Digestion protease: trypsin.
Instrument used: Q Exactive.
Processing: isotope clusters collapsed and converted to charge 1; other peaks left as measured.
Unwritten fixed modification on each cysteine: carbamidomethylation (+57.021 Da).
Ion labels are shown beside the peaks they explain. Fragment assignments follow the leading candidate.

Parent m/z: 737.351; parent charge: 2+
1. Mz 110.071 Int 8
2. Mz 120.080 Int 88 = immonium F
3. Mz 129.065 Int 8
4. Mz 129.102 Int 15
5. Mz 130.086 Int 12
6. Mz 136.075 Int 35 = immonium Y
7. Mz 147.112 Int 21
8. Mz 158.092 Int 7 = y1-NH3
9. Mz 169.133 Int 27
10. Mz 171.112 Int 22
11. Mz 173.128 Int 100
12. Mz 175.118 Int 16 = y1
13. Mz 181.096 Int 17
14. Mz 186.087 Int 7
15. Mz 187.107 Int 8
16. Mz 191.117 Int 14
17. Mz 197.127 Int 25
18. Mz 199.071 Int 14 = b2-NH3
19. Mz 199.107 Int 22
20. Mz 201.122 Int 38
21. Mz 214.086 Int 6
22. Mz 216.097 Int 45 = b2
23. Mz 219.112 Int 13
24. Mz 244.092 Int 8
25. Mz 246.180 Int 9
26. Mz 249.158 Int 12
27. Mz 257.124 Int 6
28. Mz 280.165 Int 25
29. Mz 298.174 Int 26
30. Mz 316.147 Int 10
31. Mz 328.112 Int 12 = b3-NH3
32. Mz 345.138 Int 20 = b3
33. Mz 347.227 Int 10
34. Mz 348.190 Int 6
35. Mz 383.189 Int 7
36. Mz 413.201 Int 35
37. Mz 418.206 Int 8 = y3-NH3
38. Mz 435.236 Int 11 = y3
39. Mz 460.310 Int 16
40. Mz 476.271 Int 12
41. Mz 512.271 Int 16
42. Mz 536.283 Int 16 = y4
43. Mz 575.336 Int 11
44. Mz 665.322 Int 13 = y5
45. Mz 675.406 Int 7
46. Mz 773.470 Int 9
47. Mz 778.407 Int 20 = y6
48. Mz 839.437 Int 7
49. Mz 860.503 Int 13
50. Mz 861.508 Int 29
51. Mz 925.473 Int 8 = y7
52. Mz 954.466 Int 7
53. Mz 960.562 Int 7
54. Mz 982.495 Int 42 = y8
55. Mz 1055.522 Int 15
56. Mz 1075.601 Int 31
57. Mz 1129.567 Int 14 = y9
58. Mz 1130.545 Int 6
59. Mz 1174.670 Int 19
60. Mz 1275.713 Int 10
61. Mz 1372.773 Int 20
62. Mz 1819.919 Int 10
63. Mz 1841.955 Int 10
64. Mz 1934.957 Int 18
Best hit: TNEFGFLETPYR
Conf.: firm, 99%
Competing matches: none
PTMs: none | Formula: C68H96N16O21 | Neutral mass: 1472.687 Da | Stretches of unproven order: T1-N2, P10-Y11